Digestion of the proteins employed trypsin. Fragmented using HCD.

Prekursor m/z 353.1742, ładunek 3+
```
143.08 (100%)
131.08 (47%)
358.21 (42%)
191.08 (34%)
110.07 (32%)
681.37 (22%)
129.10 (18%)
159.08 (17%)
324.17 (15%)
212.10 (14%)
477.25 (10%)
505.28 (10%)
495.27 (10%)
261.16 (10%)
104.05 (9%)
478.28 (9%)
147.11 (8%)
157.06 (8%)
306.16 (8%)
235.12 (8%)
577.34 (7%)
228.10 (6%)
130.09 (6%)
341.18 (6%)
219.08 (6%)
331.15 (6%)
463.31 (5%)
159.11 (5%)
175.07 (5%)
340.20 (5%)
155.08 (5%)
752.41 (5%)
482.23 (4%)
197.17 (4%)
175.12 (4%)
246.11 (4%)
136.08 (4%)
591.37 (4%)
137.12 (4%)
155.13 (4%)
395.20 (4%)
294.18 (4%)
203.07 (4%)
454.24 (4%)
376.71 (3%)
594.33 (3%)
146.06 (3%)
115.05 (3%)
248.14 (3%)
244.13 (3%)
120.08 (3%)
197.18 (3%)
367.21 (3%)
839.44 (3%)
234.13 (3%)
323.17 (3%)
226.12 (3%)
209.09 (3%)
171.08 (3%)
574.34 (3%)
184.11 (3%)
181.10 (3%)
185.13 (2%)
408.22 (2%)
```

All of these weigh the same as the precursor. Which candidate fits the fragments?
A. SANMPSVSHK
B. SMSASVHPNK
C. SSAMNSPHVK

Chosen: B (SMSASVHPNK).

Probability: 0.99
Fragment assignments: 104.05 is imm. M; 110.07 is imm. H; 129.10 is y1-H2O; 130.09 is y1-NH3; 131.08 is y2 2+; 147.11 is y1; 159.08 is internal SA; 184.11 is internal PN-CO; 191.08 is a2; 212.10 is internal PN; 219.08 is b2; 228.10 is internal SAS-H2O; 235.12 is internal HP; 244.13 is y2-NH3; 246.11 is internal SAS; 248.14 is y4 2+; 261.16 is y2; 324.17 is y9 3+; 340.20 is y3-H2O; 358.21 is y3; 376.71 is y7 2+; 395.20 is internal ASVH; 477.25 is y4-H2O; 495.27 is y4; 594.33 is y5; 681.37 is y6; 752.41 is y7; 839.44 is y8